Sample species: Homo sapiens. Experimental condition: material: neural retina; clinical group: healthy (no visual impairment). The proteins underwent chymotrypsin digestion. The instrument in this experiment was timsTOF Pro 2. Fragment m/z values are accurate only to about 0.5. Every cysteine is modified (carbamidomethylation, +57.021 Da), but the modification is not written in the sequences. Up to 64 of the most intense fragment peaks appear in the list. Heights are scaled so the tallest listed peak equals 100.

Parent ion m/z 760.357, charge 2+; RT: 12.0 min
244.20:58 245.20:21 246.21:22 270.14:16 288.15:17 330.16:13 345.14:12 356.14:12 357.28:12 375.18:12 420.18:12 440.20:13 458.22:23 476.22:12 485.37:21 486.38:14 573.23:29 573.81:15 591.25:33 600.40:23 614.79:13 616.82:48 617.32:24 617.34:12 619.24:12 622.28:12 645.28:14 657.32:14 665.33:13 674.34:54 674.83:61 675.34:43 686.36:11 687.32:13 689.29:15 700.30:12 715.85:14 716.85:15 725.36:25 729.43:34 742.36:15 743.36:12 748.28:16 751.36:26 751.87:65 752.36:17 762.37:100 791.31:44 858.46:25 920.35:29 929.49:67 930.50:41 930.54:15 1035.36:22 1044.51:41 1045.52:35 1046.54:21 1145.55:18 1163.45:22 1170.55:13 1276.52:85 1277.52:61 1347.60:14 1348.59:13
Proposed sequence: ATDSTDAEEDKIPK
Certainty: 0.99
PTMs: none | Calculated monoisotopic mass: 1518.7049 Da | Bond coverage: 12 of 13 | Protein match: S-arrestin (SAG, P10523) | Organism: Homo sapiens | Neutral mass: 1518.699 Da | Termini: one end was not made by the enzyme
Annotated peaks:
244.20 y2
357.28 y3
485.37 y4
600.40 y5
729.43 y6
858.46 y7
929.49 y8
1044.51 y9
1145.55 y10
616.82 y11++
1347.60 y12
674.34 y12++
288.15 b3
375.18 b4
476.22 b5
591.25 b6
791.31 b8
920.35 b9
1035.36 b10
1163.45 b11
1276.52 b12
687.32 b13++
270.14 b3-H2O
458.22 b5-H2O
573.23 b6-H2O
751.36 precursor-H2O++
930.50 y8 iso1
1045.52 y9 iso1
1277.52 b12 iso1
1348.59 y12 iso1